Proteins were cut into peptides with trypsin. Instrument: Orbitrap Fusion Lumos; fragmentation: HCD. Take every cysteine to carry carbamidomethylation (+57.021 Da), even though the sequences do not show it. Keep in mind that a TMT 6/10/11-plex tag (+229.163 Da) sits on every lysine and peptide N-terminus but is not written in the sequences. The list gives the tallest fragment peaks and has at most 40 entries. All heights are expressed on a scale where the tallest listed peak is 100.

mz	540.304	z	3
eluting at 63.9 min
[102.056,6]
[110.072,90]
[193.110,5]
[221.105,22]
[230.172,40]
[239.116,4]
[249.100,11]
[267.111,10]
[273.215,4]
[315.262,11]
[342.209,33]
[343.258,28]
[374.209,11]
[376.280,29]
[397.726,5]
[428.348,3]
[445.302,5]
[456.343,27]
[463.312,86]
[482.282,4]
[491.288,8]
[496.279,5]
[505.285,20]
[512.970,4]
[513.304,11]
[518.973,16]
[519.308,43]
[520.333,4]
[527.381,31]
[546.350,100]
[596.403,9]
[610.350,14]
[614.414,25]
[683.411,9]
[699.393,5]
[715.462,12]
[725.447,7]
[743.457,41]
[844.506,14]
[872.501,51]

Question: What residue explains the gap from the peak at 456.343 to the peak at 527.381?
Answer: For a gap of 71.038, the match is alanine (A), with residue mass 71.037.

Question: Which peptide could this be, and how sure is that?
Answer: LLASEEHM[Oxidation]SK (99%)

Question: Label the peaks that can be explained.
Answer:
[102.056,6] [imm(E)]
[110.072,90] [imm(H)]
[193.110,5] [none]
[221.105,22] [none]
[230.172,40] [whole tag]
[239.116,4] [EH-CO internal]
[249.100,11] [EH-H2O internal]
[267.111,10] [EH internal]
[273.215,4] [none]
[315.262,11] [a1]
[342.209,33] [y4-CH4SO^2+]
[343.258,28] [b1]
[374.209,11] [y4^2+]
[376.280,29] [y1]
[397.726,5] [none]
[428.348,3] [a2]
[445.302,5] [y2-H2O]
[456.343,27] [b2]
[463.312,86] [y2]
[482.282,4] [none]
[491.288,8] [none]
[496.279,5] [b7-H2O^2+]
[505.285,20] [b7^2+]
[512.970,4] [none]
[513.304,11] [none]
[518.973,16] [p-CH4SO^3+]
[519.308,43] [none]
[520.333,4] [none]
[527.381,31] [b3]
[546.350,100] [y3-CH4SO]
[596.403,9] [b4-H2O]
[610.350,14] [y3]
[614.414,25] [b4]
[683.411,9] [y4-CH4SO]
[699.393,5] [none]
[715.462,12] [a5]
[725.447,7] [b5-H2O]
[743.457,41] [b5]
[844.506,14] [a6]
[872.501,51] [b6]

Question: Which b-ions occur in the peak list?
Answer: b1, b2, b3, b4, b5, b6 and b7.

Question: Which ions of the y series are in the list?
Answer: y1, y2, y3 and y4.

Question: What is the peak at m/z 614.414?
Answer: m/z 614.414 is labelled b4, which refers to the first 4 residues (LLAS), charge 1+.

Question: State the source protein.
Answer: Methyl-accepting chemotaxis sensory transducer (Dhaf_2177, B8FSK0), residues 48 to 57.